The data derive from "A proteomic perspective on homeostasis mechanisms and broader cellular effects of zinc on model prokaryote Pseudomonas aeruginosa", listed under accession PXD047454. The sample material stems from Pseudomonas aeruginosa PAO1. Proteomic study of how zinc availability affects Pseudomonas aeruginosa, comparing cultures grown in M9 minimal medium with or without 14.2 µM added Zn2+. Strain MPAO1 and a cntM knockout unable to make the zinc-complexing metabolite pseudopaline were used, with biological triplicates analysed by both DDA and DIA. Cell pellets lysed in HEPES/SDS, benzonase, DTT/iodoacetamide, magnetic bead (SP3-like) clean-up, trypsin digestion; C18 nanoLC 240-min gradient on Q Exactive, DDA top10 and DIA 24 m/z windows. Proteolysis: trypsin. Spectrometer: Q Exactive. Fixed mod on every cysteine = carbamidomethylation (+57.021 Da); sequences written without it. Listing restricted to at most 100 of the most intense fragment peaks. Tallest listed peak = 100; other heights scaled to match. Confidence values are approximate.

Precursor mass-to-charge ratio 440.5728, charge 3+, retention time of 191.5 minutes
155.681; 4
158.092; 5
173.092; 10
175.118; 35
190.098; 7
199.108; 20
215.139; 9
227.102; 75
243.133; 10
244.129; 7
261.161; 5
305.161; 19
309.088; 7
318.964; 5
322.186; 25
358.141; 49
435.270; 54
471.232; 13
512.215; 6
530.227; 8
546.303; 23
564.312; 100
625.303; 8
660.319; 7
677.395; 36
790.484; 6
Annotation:
m/z 175.118: y1
m/z 322.186: y2
m/z 435.270: y3
m/z 564.312: y4
m/z 677.395: y5
m/z 790.484: y6
m/z 173.092: b2
m/z 530.227: b5
m/z 158.092: y1-NH3
m/z 305.161: y2-NH3
m/z 546.303: y4-H2O
m/z 512.215: b5-H2O
m/z 625.303: b6-H2O
m/z 199.108: int. PE-CO
m/z 215.139: int. IE-CO
m/z 227.102: int. PE
m/z 243.133: int. IE
m/z 261.161: int. LF
m/z 358.141: int. PEM
Interpretation: TAPEMLIELFR (99%)
Modifications: none
Elemental formula: C60H98N14O17S
Theoretical neutral mass: 1318.6955 Da
Precursor mass error: +0.8 ppm
Share of listed intensity explained: 91%
Bond coverage: 7 of 10
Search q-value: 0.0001
Organism: Pseudomonas aeruginosa
Order not fixed by the main ion series: T1-A2, P3-M5